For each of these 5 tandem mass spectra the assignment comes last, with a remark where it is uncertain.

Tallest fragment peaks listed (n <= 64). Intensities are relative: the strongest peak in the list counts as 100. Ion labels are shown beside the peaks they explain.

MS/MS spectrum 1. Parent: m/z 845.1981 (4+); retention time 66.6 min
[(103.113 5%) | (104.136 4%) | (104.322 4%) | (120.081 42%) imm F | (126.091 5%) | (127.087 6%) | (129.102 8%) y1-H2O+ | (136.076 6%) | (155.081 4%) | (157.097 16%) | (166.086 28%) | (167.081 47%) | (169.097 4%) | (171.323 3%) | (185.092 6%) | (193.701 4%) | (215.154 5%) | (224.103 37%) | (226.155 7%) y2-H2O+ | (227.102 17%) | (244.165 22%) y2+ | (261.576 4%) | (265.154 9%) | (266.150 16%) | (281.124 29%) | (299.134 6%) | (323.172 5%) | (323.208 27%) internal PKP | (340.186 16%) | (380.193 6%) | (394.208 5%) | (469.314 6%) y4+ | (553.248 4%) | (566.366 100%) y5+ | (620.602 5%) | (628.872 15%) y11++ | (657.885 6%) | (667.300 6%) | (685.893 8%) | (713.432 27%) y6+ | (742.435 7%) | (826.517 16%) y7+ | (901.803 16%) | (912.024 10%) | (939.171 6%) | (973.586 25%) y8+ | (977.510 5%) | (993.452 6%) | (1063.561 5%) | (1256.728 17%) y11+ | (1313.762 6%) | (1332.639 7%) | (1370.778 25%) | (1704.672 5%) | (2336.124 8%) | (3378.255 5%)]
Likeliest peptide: RPKPRPPTDICSCDDNLGRPSVFIFPPKPK
Est. probability: 60%

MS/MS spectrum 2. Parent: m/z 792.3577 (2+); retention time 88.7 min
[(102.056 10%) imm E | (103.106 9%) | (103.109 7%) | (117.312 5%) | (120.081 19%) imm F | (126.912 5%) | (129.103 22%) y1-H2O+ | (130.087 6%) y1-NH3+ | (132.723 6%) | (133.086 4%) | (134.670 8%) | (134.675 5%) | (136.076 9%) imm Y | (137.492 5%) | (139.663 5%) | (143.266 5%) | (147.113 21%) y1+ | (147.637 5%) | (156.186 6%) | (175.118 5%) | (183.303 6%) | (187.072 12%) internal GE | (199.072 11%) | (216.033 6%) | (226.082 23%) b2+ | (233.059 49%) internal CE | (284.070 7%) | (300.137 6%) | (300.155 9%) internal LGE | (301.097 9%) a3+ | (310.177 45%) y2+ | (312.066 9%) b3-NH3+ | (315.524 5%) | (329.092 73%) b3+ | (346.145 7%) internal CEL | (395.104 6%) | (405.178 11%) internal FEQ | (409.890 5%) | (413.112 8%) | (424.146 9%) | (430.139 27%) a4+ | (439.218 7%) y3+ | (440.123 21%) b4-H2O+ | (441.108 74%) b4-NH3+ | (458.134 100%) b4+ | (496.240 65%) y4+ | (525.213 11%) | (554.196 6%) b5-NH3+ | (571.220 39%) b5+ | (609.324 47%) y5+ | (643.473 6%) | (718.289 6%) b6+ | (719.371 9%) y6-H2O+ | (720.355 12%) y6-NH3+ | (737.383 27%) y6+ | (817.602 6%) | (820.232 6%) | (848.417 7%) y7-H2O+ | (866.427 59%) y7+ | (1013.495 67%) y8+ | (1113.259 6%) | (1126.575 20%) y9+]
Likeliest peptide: [-17.0265]-QNCELFEQLGEYK
Est. probability: 90%
Species: Homo sapiens

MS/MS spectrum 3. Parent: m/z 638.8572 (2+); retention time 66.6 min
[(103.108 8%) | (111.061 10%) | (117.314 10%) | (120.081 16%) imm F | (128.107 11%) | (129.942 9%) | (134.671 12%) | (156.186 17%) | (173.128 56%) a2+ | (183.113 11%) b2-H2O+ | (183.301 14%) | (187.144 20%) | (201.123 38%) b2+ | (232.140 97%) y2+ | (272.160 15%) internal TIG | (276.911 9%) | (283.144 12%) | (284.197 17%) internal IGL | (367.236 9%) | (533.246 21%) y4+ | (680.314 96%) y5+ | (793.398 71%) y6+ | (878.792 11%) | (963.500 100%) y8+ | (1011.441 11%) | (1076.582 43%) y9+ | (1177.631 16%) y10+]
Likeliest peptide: VTIGLLFWDGR
Est. probability: 99%
Precursor mass error: +1.8 ppm
Species: Homo sapiens
Order not fixed by the main ion series: G4-L5, W8-D9, G10-R11

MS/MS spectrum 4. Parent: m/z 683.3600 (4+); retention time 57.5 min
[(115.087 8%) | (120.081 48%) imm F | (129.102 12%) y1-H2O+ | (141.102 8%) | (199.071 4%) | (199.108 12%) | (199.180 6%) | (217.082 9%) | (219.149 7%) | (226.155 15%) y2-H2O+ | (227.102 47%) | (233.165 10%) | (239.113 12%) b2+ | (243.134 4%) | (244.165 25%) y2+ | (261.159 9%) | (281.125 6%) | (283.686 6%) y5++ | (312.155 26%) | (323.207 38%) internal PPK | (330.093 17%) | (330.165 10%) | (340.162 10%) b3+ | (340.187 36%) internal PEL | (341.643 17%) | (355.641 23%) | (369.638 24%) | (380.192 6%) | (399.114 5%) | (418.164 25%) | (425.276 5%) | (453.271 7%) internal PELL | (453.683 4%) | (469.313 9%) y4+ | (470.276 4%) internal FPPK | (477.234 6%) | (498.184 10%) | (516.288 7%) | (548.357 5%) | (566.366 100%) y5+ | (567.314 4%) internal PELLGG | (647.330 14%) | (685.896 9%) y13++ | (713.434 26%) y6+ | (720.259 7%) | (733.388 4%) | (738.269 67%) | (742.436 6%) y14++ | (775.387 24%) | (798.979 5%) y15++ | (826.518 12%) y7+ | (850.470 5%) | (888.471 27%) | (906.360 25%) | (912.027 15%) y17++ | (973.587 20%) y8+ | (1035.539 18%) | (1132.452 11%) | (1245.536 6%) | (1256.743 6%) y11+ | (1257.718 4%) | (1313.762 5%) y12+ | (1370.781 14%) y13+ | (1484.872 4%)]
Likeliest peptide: THTCPPCPAPELLGGPSVFLFPPKPK
Est. probability: 90%

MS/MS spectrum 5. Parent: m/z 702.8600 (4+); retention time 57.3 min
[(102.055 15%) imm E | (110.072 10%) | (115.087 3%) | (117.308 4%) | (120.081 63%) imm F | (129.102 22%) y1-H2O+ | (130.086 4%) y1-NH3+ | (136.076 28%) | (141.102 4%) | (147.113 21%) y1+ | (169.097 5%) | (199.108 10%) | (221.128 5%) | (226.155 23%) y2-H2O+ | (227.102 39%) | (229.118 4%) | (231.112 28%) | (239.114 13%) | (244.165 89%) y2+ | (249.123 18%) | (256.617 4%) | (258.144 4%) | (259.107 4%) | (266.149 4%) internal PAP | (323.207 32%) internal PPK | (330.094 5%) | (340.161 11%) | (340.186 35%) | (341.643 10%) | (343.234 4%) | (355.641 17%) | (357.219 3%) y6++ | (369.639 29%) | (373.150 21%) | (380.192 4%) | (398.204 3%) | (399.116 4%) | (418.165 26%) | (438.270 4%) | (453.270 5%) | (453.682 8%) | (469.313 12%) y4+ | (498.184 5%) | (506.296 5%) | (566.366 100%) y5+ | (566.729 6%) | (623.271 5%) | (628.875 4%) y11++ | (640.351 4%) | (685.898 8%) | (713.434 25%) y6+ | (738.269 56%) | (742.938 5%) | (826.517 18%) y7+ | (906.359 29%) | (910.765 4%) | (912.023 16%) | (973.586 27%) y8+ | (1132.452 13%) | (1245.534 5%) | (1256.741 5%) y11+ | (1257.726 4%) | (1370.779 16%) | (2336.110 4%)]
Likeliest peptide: KCCVECPPCPAPPVAGPSVFLFPPKPK
Est. probability: 90%
Species: Homo sapiens

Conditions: Sample source (organism): Homo sapiens. CSF (50 uL) digested with heat-stable immobilized trypsin (SMART digest), desalted on SOLAu plates; label-free nanoUHPLC-MS/MS on Q Exactive HF, 60 min gradient, top-12 HCD DDA; pooled QC injected every 10 samples. The digesting enzyme was trypsin. The spectra were recorded on Q Exactive HF.